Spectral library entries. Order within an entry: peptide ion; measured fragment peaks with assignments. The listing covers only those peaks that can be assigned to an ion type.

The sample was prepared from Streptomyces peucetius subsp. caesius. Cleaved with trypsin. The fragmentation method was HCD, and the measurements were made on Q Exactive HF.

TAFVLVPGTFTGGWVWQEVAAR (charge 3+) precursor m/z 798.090
173.092 202 <b2>
175.119 220 <y1>
185.165 63 <internal VL-CO>
191.118 36 <internal AF-CO>
197.128 36 <internal VP>
213.160 107 <internal VL>
219.113 73 <internal AF>
219.149 148 <internal FV-CO>
221.128 44 <internal TF-CO>
229.129 46 <y2-NH3>
238.119 136 <internal PGT-H2O>
244.108 35 <internal GW>
246.157 162 <y2>
247.144 167 <internal FV>
249.123 40 <internal TF>
254.150 43 <internal VPG>
256.129 203 <internal PGT>
300.165 35 <y3-NH3>
301.129 40 <internal GGW>
302.151 76 <b3-H2O>
315.144 43 <internal WQ>
317.194 241 <y3>
318.182 133 <internal AFV>
320.161 511 <b3>
360.229 124 <internal FVL>
367.235 90 <internal LVPG>
391.235 104 <a4>
401.219 154 <b4-H2O>
402.175 36 <internal TGGW>
403.199 88 <internal PGTF>
416.262 259 <y4>
419.229 280 <b4>
431.266 47 <internal AFVL>
444.190 35 <internal WQE>
504.320 107 <a5>
514.304 223 <b5-H2O>
532.314 339 <b5>
543.257 69 <internal VWQE>
545.306 302 <y5>
613.373 101 <b6-H2O>
631.384 89 <b6>
655.349 34 <y6-H2O>
656.339 120 <y6-NH3>
673.364 408 <y6>
842.416 47 <y7-NH3>
859.443 1000 <y7>
872.430 42 <y16-H2O++>
872.929 54 <y16-NH3++>
881.440 141 <y16++>
958.512 477 <y8>
1116.617 46 <b11-H2O>
1144.599 115 <y9>
1201.609 159 <y10>
1258.635 354 <y11>
1359.686 212 <y12>
1506.765 62 <y13>
ID confidence: 0.99

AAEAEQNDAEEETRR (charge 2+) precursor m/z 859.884
143.082 399 <b2>
175.119 711 <y1>
201.088 320 <internal AE>
272.126 643 <b3>
343.160 274 <b4>
432.267 205 <y3>
445.720 462 <y7++>
472.203 190 <b5>
600.259 245 <b6>
615.776 405 <y10-NH3++>
624.286 805 <y10++>
690.363 169 <y5>
724.332 687 <y12++>
788.852 144 <y13++>
829.339 272 <b8>
850.877 294 <p-H2O++>
851.367 1000 <p-NH3++>
873.422 222 <y7-NH3>
890.433 710 <y7>
988.438 180 <y8-NH3>
1102.482 334 <y9-NH3>
1230.540 227 <y10-NH3>
1359.589 155 <y11-NH3>
1430.607 176 <y12-NH3>
1544.652 148 <b14>
ID confidence: 0.99

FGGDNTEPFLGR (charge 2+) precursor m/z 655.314
120.081 705 <immonium F>
175.119 124 <y1>
177.102 86 <a2>
205.097 168 <b2>
216.098 106 <internal NT>
230.077 55 <internal DN>
232.141 165 <y2>
262.119 71 <b3>
345.225 81 <y3>
358.213 31 <internal PFL>
377.142 73 <b4>
492.294 53 <y4>
572.317 36 <y5-NH3>
589.347 1000 <y5>
700.377 53 <y6-H2O>
704.253 32 <b7-NH3>
718.390 221 <y6>
819.439 144 <y7>
916.452 33 <y8-NH3>
933.477 160 <y8>
1048.506 40 <y9>
1105.529 49 <y10>
1145.523 30 <y11-NH3>
1162.539 112 <y11>
ID confidence: 0.99

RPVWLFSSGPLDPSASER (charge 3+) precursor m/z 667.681
158.092 39 <y1-NH3>
159.091 28 <immonium W>
175.119 324 <y1>
268.166 52 <internal GPL>
323.663 83 <y6++>
326.172 166 <internal PLD>
353.230 38 <b3>
383.193 98 <internal GPLD>
462.231 58 <y4>
486.242 43 <y9++>
539.313 78 <b4>
549.265 90 <y5>
628.304 50 <y6-H2O>
646.316 1000 <y6>
652.394 177 <b5>
761.341 187 <y7>
799.460 115 <b6>
869.468 43 <b7-NH3>
874.430 45 <y8>
886.490 64 <b7>
945.530 45 <a8>
971.482 94 <y9>
973.526 56 <b8>
1012.532 35 <b9-H2O>
1028.497 31 <y10>
1030.547 238 <b9>
1355.710 52 <b12>
ID confidence: 0.99

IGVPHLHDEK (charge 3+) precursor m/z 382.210
84.082 202 <immonium K-NH3>
86.097 1000 <immonium L/I>
110.071 108 <immonium H>
129.103 539 <y1-H2O>
130.086 80 <y1-NH3>
147.113 110 <y1>
157.098 32 <internal GV>
171.113 74 <b2>
207.124 68 <internal PH-CO>
235.119 232 <internal PH>
251.150 71 <internal HL>
253.093 39 <internal HD>
258.147 194 <y2-H2O>
276.155 154 <y2>
348.205 39 <internal PHL>
366.176 100 <internal LHD>
389.695 122 <y6++>
438.225 169 <y7++>
503.238 42 <internal HLHD>
528.239 95 <y4>
600.289 93 <internal PHLHD>
778.380 63 <y6>
875.437 50 <y7>
ID confidence: 0.99

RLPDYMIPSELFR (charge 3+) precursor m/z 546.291
120.081 105 <immonium F>
136.076 131 <immonium Y>
157.097 39 <internal PS-CO>
158.093 77 <y1-NH3>
167.082 24 <internal PS-H2O>
175.119 241 <y1>
185.092 40 <internal PS>
211.144 20 <internal LP>
213.088 21 <internal PD>
217.083 17 <internal SE>
253.167 24 <b2-NH3>
296.126 41 <internal PSE-H2O>
305.161 34 <y2-NH3>
314.136 60 <internal PSE>
322.189 28 <y2>
374.704 129 <y6++>
418.248 24 <y3-NH3>
427.220 28 <internal IPSE>
435.270 80 <y3>
465.245 23 <b4-NH3>
482.272 272 <b4>
528.279 29 <b9-H2O++>
564.316 70 <y4>
645.337 323 <b5>
651.345 207 <y5>
730.398 48 <y6-H2O>
731.380 59 <y6-NH3>
748.395 1000 <y6>
776.376 540 <b6>
861.468 189 <a7>
889.462 57 <b7>
ID confidence: 0.99